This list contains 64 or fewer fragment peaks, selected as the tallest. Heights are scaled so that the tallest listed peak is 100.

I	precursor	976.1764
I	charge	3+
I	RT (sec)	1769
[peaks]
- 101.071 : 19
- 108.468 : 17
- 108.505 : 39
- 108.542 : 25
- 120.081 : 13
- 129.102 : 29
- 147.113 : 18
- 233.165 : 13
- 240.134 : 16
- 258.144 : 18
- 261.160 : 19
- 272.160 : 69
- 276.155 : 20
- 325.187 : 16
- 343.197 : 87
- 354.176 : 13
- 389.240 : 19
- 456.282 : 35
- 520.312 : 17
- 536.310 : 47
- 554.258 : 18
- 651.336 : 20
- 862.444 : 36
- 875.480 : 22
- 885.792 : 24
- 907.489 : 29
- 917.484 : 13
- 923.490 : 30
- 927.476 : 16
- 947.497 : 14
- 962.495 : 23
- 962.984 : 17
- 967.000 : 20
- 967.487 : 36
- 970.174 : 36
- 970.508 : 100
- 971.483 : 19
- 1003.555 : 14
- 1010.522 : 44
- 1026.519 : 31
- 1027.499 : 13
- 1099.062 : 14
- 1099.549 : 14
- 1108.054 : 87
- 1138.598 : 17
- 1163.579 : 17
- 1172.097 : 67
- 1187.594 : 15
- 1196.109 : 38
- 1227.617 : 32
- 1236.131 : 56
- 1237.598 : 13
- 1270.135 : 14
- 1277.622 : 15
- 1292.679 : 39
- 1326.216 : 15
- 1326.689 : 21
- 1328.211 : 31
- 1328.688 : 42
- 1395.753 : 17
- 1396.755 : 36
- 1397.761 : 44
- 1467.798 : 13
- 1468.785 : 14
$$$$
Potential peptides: {"SALALQKYQTALTRTEEDQKDFLEK": "99%"}
Precursor mass error: -0.3 ppm
Cleavages seen: 14 of 24
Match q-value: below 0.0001
Protein's organism: Akkermansia muciniphila
Fragment assignments:
  101.07 Q immonium
  120.08 F immonium
  129.10 y1-H2O
  147.11 y1
  233.17 internal-FL-CO
  258.14 y2-H2O
  261.16 internal-FL
  272.16 b3
  276.16 y2
  325.19 b4-H2O
  343.20 b4
  389.24 y3
  456.28 b5
  536.31 y4
  651.34 y5
  885.79 y22+++
  907.49 y7
  923.49 y23+++
  962.50 y16++
  970.17 precursor-H2O+++
  970.51 precursor-NH3+++
  1003.56 b9
  1010.52 b18++
  1026.52 y17++
  1099.55 y18-NH3++
  1108.05 y18++
  1138.60 b20++
  1163.58 y19-NH3++
  1172.10 y19++
  1187.59 b21-NH3++
  1196.11 b21++
  1227.62 y20-NH3++
  1236.13 y20++
  1292.68 y21++

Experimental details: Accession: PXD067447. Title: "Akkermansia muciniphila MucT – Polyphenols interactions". Derived from Akkermansia muciniphila ATCC BAA-835. Digestion of the proteins employed trypsin. Mass spectrometer Orbitrap Exploris 480, fragmentation HCD.